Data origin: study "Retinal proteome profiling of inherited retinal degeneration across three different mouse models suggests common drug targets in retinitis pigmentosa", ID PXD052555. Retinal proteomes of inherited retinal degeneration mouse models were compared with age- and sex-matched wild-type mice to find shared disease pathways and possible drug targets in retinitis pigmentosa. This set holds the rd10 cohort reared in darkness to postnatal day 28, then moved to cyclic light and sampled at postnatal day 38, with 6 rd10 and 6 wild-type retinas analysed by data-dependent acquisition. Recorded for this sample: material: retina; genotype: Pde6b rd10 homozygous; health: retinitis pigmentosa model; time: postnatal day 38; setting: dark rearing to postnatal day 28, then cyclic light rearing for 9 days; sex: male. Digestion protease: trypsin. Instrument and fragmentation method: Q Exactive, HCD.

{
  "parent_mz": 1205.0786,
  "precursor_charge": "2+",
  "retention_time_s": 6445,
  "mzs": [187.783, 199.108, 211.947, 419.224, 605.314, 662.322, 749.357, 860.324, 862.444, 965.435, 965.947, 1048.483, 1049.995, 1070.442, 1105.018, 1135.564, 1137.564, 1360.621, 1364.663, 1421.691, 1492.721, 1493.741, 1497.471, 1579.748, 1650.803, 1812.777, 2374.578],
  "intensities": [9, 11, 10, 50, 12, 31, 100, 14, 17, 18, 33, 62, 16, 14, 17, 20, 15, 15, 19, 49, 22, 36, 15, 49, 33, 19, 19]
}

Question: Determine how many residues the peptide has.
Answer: 23 amino acid residues.

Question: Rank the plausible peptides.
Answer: {"ISLPTSC[Carbamidomethyl]ASAGTQC[Carbamidomethyl]LISGWGNTK": 0.99}

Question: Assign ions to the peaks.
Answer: 199.11 (PT internal), 419.22 (y4), 605.31 (y5), 662.32 (y6), 749.36 (y7), 862.44 (y8), 1048.48 (y20^2), 1105.02 (y21^2), 1135.56 (y10), 1364.66 (y12), 1421.69 (y13), 1492.72 (y14), 1579.75 (y15), 1650.80 (y16)

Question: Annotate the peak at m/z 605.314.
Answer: m/z 605.314 is due to y5, that is, the last 5 residues (WGNTK), charge 1+.